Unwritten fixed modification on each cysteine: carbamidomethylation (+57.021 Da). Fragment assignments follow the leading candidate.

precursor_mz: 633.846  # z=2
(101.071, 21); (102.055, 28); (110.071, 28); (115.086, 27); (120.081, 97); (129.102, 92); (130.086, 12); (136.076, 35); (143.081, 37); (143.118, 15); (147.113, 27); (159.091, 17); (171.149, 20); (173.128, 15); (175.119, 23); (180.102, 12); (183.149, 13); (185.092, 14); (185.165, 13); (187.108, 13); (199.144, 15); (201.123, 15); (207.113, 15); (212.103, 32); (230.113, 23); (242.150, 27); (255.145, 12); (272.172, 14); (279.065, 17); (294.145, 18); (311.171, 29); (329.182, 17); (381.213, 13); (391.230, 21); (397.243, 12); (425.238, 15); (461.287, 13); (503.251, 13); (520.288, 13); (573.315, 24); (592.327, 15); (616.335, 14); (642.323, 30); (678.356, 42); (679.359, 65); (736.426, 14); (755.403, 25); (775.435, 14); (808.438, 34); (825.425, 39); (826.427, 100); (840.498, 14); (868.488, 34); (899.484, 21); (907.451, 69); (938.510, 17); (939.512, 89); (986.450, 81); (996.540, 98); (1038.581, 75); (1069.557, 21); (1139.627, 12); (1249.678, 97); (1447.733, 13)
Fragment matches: y1 +R = 175.119, y2 +P = 272.172, y4 +TF = 520.288, y6 +SA = 678.356, y7 +F = 825.425, y8 +L = 938.510, b2 +QT = 230.113, b3 +V = 329.182, y2-NH3 = 255.145, y5-H2O = 573.315, b2-H2O = 212.103, b3-H2O = 311.171, b4-NH3 = 425.238, a1 = 101.071, immonium F = 120.081
Putative peptide: QTVLFSATFPR [0.99]
Formula: C59H91N15O16
Bonds covered: 7 of 10
Measured neutral mass: 1265.677 Da

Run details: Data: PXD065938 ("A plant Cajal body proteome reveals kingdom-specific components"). Source organism: Nicotiana benthamiana. Sample details: material: leaf nuclear fractions and isolated Cajal bodies; extract: fluorescence-activated sorted nuclei and particles, crosslink reversed; method: label-free, Orbitrap Exploris 480, top20 HCD; pooled peak list. Enzyme: trypsin. These are deconvoluted peaks, so an ion of higher charge, the precursor included, can appear at its 1+ m/z.